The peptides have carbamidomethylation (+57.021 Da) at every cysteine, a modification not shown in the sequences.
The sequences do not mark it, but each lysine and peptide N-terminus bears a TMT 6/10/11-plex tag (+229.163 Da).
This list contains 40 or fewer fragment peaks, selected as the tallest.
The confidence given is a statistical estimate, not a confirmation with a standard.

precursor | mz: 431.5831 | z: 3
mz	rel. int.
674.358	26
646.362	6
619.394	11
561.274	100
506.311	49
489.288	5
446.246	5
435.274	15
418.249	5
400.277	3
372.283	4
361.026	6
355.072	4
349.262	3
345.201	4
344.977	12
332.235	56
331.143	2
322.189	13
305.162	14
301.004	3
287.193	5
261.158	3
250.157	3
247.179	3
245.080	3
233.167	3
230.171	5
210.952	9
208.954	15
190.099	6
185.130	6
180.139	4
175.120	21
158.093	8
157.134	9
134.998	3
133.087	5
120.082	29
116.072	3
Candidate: DTDLLALFR - 90%
Mods: only the fixed ones; Elemental formula: C56[13C]4H98N13[15N]O17; Precursor error: -5.0 ppm; Precursor neutral mass: 1291.727 Da; Residues whose order the peaks leave open: none
Interpreted peaks:
561.274,b3
506.311,y4
120.082,F immonium
674.358,b4
175.120,y1
435.274,y3
305.162,y2-NH3
322.189,y2
619.394,y5
157.134,int(LA-CO)
158.093,y1-NH3
646.362,a4
185.130,int(LA)
230.171,tag ion
446.246,b2
489.288,y4-NH3
418.249,a2
345.201,b1

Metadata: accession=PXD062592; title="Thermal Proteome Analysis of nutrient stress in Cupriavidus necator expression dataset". The biological source of the sample is Cupriavidus necator H16. Experimental condition: strain: H16; material: cells. The proteins were cleaved with trypsin. Mass spectrometer: Q Exactive. Charge deconvolution was applied to those fragments whose charge was readable.